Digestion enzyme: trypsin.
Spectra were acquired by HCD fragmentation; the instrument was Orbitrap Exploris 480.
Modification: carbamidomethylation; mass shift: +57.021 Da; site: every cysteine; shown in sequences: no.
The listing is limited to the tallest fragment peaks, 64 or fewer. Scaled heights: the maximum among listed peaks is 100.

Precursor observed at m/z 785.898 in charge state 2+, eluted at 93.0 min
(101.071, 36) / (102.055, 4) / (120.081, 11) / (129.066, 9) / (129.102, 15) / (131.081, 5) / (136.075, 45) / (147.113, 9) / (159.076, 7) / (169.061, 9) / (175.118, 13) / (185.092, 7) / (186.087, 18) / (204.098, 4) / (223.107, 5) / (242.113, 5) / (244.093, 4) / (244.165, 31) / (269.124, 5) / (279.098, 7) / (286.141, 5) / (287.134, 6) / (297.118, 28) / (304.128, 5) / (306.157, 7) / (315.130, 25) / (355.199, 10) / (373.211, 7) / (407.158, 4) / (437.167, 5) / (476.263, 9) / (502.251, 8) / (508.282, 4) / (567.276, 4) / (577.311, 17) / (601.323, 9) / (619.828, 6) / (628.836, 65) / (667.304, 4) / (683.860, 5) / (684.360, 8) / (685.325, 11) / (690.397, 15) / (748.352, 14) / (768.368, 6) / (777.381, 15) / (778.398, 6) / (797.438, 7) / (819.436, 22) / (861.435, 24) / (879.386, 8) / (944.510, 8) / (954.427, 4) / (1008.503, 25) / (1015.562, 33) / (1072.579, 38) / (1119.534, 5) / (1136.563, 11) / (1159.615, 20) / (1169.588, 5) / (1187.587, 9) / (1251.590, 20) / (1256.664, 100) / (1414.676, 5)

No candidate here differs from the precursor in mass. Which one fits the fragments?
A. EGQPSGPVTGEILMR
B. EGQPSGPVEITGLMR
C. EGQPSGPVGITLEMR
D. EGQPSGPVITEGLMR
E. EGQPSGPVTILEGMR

Answer: B
Matching b and y ions: 10 for A, 13 for B, 10 for C, 11 for D and 10 for E.

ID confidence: 0.99
Peak annotations: [(101.071, "imm. Q"), (102.055, "a1"), (159.076, "a2"), (169.061, "b2-18"), (175.118, "y1"), (185.092, "PS internal"), (186.087, "GQ internal"), (242.113, "PSG internal"), (287.134, "a3"), (297.118, "b3-18"), (306.157, "y2"), (315.130, "b3"), (476.263, "y4"), (508.282, "y9^2+"), (567.276, "PSGPVE internal"), (577.311, "y5"), (619.828, "y12-18^2+"), (628.836, "y12^2+"), (683.860, "y13-18^2+"), (684.360, "y13-18^2+ M+1"), (690.397, "y6"), (777.381, "parent-17^2+"), (819.436, "y7"), (1015.562, "y9"), (1072.579, "y10"), (1159.615, "y11"), (1256.664, "y12")]
Probable second peptide in the scan: ASYDQFLM[Oxidation]VEEPK (2+, m/z 786.87): y1 147.113, y2 244.165, b4 437.167, y4 502.251, y6 748.352, y7 861.435, y8 1008.503, y9 1136.563, y10 1251.590